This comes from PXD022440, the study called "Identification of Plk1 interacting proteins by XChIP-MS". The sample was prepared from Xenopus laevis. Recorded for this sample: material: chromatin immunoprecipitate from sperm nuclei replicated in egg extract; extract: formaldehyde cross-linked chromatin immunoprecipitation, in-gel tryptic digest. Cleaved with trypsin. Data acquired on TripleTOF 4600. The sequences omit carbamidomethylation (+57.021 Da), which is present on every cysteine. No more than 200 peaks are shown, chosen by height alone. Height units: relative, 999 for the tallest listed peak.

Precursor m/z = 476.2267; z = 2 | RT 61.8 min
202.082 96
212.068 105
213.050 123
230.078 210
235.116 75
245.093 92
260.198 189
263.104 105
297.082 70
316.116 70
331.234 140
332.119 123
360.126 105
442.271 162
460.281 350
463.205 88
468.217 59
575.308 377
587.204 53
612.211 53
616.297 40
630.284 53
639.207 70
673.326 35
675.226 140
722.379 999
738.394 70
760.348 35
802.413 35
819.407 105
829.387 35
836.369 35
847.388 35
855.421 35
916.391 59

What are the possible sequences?
#1 DNFDEALK (99%)

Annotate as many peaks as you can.
202.082: a2
212.068: b2-H2O
213.050: b2-NH3
230.078: b2
260.198: y2
263.104: int FD
316.116: int DEA
331.234: y3
360.126: b3-NH3
442.271: y4-H2O
460.281: y4
575.308: y5
675.226: b6-NH3
722.379: y6
819.407: y7-NH3

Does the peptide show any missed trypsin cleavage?
The peptide contains none.

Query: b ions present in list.
b2.